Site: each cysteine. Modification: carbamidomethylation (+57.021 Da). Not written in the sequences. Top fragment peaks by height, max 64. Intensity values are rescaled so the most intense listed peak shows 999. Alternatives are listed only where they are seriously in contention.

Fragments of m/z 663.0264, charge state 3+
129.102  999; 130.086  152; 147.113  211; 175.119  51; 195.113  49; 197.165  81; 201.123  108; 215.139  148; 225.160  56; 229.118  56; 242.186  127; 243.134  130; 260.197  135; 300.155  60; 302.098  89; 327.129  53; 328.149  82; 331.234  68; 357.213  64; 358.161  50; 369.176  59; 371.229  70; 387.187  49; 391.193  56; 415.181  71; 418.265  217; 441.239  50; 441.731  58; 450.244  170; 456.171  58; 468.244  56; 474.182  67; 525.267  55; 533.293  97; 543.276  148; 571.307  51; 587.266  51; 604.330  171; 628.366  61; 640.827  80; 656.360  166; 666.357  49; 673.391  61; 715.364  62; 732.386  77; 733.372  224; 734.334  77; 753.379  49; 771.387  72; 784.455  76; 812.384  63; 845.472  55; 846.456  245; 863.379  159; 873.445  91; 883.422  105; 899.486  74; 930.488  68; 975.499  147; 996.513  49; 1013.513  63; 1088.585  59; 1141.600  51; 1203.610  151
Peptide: KLEGDLKDLELQ(+0.98)ADSAIK [0.99]
Modifications: deamidation on Q12
Precursor mass error: +2.6 ppm
Source protein: Myosin-11 (MYH11, P35749)
Position in protein: 1621-1638
Species: Homo sapiens
Residues the ladder does not order: K1-L2, G4-D5
Peak labels:
  147.113 y1
  260.197 y2
  331.234 y3
  418.265 y4
  533.293 y5
  604.330 y6
  733.372 y7
  846.456 y8
  975.499 y9
  1088.585 y10
  1203.610 y11
  666.357 y12++
  873.445 y16++
  242.186 b2
  371.229 b3
  543.276 b5
  656.360 b6
  784.455 b7
  899.486 b8
  450.244 b8++
  1141.600 b10
  571.307 b10++
  129.102 y1-H2O
  130.086 y1-NH3
  201.123 y4-NH3++
  715.364 y7-H2O
  225.160 b2-NH3
  525.267 b5-H2O
  441.239 b8-H2O++
  441.731 b8-NH3++
  628.366 a6
  215.139 int. LE-CO
  229.118 int. DL
  243.134 int. LE
  300.155 int. LEG
  302.098 int. EGD
  357.213 int. DLK
  358.161 int. DLE
  387.187 int. DSAI
  415.181 int. LEGD

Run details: The sample analysed here came from Homo sapiens. Sample conditions: clinical group: histologically normal; time: adult; material: urinary bladder; extract: SDS-PAGE gel protein fractionation; method: gel fractionation, LTQ Orbitrap Elite; fraction: 04. Enzyme: trypsin. The spectra were recorded with HCD fragmentation.